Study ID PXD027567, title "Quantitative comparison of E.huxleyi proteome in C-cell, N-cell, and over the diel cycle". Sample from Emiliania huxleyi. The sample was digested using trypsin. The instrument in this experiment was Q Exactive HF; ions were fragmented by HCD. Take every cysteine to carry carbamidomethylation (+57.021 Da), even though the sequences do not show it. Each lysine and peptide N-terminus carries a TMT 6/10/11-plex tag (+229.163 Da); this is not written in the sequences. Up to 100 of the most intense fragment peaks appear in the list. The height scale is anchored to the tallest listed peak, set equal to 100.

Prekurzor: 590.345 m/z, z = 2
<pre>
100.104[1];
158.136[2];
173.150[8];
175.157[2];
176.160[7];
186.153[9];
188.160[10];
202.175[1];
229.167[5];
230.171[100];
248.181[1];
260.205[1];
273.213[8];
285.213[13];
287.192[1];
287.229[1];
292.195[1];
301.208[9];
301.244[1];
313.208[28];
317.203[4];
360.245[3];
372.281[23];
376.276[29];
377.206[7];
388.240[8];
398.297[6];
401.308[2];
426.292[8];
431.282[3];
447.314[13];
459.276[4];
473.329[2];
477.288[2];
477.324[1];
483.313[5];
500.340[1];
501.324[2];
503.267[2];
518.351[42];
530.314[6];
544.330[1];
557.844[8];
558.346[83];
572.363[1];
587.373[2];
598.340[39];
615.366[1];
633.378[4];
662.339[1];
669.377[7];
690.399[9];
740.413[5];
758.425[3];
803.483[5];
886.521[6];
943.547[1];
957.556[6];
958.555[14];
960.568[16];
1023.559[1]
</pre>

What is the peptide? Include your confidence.
M(+15.99)IGDAAK
Conf.: very strong

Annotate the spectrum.
230.171 intact tag; 376.276 y1; 377.206 b1; 426.292 b2-64; 447.314 y2; 483.313 b3-64; 500.340 y3-18; 501.324 y3-17; 518.351 y3; 558.346 precursor-64(2+); 598.340 b4-64; 615.366 y4-18; 633.378 y4; 662.339 b4; 669.377 b5-64; 690.399 y5; 740.413 b6-64; 803.483 y6

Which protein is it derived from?
Heat shock protein 70 (EMIHUDRAFT_441734, R1DD63), residues 55 to 61 (not unique: other genes encoding it, 1).

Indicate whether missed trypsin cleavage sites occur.
It has none.

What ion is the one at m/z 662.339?
The annotation at m/z 662.339 is b4, which stands for the first 4 residues (MIGD), charge 1+.

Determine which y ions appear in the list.
y1, y2, y3, y4, y5 and y6.